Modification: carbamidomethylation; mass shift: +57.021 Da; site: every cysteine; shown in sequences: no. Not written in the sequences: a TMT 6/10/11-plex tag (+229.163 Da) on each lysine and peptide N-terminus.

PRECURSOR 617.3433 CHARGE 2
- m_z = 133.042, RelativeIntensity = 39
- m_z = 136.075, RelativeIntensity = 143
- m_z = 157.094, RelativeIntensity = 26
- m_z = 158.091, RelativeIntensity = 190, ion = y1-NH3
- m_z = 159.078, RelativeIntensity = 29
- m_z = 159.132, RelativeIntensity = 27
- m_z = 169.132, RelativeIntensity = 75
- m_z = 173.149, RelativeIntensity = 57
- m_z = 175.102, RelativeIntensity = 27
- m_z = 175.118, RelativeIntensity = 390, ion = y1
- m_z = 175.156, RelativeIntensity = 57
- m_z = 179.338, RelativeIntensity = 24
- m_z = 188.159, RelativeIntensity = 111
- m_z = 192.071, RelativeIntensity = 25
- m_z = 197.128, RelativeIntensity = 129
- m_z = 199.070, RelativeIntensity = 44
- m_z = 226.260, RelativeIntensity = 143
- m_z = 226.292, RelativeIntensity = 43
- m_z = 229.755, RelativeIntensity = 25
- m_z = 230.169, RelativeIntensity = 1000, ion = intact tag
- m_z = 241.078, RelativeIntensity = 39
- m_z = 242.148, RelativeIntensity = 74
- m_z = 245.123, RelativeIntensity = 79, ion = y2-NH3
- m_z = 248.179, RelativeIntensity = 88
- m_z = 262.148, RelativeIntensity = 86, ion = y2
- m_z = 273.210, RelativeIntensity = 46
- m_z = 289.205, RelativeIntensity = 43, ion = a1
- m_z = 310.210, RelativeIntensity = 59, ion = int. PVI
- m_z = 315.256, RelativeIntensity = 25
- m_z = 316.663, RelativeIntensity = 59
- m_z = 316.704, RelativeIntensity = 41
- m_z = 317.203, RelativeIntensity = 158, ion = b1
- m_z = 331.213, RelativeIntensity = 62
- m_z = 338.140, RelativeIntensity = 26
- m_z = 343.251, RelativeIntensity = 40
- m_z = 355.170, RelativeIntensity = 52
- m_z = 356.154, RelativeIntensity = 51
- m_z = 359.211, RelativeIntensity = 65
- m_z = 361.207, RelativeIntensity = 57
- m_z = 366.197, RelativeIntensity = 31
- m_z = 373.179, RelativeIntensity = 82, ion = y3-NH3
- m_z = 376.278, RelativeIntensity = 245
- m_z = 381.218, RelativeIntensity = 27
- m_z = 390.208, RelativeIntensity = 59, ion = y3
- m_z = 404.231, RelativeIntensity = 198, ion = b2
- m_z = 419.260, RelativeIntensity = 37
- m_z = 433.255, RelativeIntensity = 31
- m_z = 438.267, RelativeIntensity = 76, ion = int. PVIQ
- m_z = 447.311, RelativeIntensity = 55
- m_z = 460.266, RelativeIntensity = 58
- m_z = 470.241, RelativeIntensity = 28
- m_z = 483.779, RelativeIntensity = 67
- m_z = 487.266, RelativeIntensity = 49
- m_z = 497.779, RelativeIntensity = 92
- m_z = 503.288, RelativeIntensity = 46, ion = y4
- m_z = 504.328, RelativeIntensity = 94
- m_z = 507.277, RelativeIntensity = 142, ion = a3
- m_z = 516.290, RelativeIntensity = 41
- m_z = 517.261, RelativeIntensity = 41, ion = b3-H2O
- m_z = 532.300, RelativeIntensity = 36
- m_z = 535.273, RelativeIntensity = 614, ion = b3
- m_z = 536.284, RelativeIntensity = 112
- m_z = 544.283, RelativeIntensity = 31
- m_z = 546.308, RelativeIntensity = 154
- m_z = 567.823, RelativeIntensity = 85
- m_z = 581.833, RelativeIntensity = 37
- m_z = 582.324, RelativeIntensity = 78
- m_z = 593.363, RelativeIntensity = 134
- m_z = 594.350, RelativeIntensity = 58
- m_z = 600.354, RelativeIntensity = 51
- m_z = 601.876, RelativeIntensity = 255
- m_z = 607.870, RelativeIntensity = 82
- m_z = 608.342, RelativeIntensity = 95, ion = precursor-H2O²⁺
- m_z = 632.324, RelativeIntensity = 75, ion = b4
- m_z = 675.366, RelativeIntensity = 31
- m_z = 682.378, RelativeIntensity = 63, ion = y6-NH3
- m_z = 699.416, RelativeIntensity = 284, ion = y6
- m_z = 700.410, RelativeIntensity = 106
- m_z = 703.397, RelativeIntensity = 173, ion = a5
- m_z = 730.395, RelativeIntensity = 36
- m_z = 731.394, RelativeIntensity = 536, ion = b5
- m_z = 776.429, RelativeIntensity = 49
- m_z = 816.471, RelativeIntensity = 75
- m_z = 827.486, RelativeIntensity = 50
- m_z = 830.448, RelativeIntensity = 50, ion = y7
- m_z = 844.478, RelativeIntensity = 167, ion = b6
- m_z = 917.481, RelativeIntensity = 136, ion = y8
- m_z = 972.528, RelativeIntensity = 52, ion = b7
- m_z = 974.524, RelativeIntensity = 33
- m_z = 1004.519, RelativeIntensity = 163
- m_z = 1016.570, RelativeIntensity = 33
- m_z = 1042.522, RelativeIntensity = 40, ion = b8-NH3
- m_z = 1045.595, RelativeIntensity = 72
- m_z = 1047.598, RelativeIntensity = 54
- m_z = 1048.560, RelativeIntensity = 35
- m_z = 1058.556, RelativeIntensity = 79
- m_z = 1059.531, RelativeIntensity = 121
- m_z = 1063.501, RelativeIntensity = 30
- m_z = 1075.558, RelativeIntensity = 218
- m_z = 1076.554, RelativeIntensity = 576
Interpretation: SSMPVIQSR 99%
Mods: only the fixed ones
Formula: C49[13C]4H93N14[15N]O16S
Calculated mass: 1232.6750 Da
Mass error: -2.4 ppm
Explained intensity: 47%
Bond coverage: 8 of 8
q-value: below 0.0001
From protein: Protein MMS22-like (MMS22L, Q6ZRQ5)
Taxon: Homo sapiens

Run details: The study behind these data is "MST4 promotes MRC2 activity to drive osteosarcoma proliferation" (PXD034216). Species: Homo sapiens. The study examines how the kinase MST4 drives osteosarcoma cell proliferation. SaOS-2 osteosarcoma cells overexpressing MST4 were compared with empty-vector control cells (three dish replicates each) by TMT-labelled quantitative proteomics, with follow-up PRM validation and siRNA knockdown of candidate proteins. Conditions of this sample: strain: SaOS-2; material: osteosarcoma cells; tmt mix: MST4 overexpression and empty vector control, three replicates each. The protein sample was treated with trypsin for digestion. The spectra come from Orbitrap Fusion, and fragmentation was by HCD.